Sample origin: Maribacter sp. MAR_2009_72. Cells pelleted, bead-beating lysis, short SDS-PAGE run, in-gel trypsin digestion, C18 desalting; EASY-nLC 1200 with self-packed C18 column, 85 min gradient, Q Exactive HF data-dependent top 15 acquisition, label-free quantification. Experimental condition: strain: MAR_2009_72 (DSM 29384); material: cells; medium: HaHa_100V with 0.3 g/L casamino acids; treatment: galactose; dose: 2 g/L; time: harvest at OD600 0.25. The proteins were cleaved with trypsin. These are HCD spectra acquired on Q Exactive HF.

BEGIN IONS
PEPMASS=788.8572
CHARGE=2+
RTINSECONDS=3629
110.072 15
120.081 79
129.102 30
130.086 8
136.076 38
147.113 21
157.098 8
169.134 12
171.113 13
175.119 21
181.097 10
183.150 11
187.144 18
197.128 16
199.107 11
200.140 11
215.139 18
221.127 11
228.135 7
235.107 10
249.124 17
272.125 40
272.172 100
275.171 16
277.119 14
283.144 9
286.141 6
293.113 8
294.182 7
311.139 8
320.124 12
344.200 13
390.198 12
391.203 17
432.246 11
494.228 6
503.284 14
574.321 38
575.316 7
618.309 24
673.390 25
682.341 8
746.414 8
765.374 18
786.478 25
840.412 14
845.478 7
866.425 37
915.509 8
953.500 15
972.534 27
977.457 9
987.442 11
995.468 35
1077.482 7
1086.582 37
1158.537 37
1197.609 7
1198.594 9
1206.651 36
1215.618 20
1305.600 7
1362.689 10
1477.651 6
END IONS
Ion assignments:
| m/z | ion |
|---|---|
| 120.081 | imm. F |
| 129.102 | a2 |
| 130.086 | y1-NH3 |
| 136.076 | imm. Y |
| 147.113 | y1 |
| 157.098 | b2 |
| 272.125 | b3 |
| 286.141 | int DAV |
| 320.124 | int GDF |
| 432.246 | y4 |
| 618.309 | y6 |
| 765.374 | y7 |
| 866.425 | y8 |
| 977.457 | y9-H2O |
| 995.468 | y9 |
| 1158.537 | y10 |
| 1305.600 | y11 |
| 1477.651 | y13 |
Candidate: VGDFYETFGEDAVK
ID confidence: probable, 90%
Modified residues: none | Precursor mass error: -6.0 ppm | Explained intensity: 36% | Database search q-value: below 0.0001 | Measured neutral mass: 1575.700 Da | Order not fixed by the main ion series: G9-E10, D11-V13
Looks chimeric with: LTFENGELVAIDGAK, 2+, precursor 788.92. Ions: b2 215.139, y3 275.171, y4 390.198, y5 503.284, y6 574.321, y7 673.390, y8 786.478, y9 915.509, y10 972.534, y11 1086.582, y12 1215.618, y13 1362.689